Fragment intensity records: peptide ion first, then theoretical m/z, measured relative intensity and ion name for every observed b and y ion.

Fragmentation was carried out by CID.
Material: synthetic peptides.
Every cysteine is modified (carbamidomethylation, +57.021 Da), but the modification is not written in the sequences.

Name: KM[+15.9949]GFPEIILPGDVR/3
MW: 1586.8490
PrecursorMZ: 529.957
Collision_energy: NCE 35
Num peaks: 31
175.119 4 y1
272.148 184 y5(2+)
274.187 65 y2
276.138 1 b2
328.690 106 y6(2+)
333.159 3 b3
353.665 8 b6(2+)
385.232 41 y7(2+)
389.214 7 y3
410.207 81 b7(2+)
441.774 13 y8(2+)
446.236 37 y4
466.749 375 b8(2+)
480.228 225 b4
506.295 5 y9(2+)
523.291 312 b9(2+)
543.289 999 y5
571.818 40 b10(2+)
577.280 1 b5
600.328 11 b11(2+)
656.373 147 y6
657.842 65 b12(2+)
706.323 68 b6
707.376 30 b13(2+)
730.384 5 y13(2+)
769.457 48 y7
819.407 81 b7
882.541 2 y8
932.491 87 b8
1011.583 1 y9
1045.575 51 b9

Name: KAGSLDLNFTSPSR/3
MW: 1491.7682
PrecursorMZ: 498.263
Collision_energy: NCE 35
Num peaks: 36
175.119 12 y1
180.106 32 y3(2+)
200.139 7 b2
223.622 71 y4(2+)
229.142 8 b5(2+)
257.161 2 b3
262.151 52 y2
274.145 91 y5(2+)
343.198 36 b7(2+)
344.193 18 b4
347.680 164 y6(2+)
359.204 559 y3
400.219 174 b8(2+)
404.701 110 y7(2+)
446.236 949 y4
457.277 33 b5
461.243 49 y8(2+)
473.753 779 b9(2+)
518.757 3 y9(2+)
524.277 413 b10(2+)
547.283 999 y5
567.793 268 b11(2+)
572.304 132 b6
575.299 4 y10(2+)
616.320 6 b12(2+)
647.325 7 y12(2+)
659.836 5 b13(2+)
682.844 7 y13(2+)
685.388 140 b7
694.352 206 y6
799.431 221 b8
808.395 26 y7
921.479 5 y8
946.499 76 b9
1047.547 24 b10
1134.579 8 b11

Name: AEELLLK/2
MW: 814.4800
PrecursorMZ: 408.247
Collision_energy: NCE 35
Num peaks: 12
147.113 51 y1
201.087 318 b2
260.197 88 y2
308.207 3 y5(2+)
330.130 42 b3
373.281 83 y3
443.214 23 b4
486.365 110 y4
556.298 54 b5
615.408 999 y5
669.382 76 b6
744.450 72 y6

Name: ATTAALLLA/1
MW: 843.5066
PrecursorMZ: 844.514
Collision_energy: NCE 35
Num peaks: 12
274.140 1 b3
316.223 1 y3
345.177 2 b4
416.214 8 b5
429.307 13 y4
500.344 7 y5
529.298 83 b6
571.381 25 y6
642.382 442 b7
672.429 7 y7
755.466 999 b8
773.477 5 y8

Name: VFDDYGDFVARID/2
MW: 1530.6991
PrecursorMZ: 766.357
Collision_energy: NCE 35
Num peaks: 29
247.129 92 y2
247.144 92 b2
362.171 51 b3
403.230 240 y3
418.219 2 y7(2+)
474.267 487 y4
477.198 90 b4
528.261 8 y9(2+)
573.336 244 y5
585.775 8 y10(2+)
640.261 137 b5
643.288 999 y11(2+)
643.296 999 b11(2+)
697.283 71 b6
699.838 534 b12(2+)
716.823 131 y12(2+)
720.404 230 y6
812.310 114 b7
835.431 113 y7
892.452 619 y8
959.378 150 b8
1055.516 209 y9
1058.447 235 b9
1129.484 163 b10
1170.543 117 y10
1285.570 601 y11
1285.585 601 b11
1398.669 2 b12
1432.638 10 y12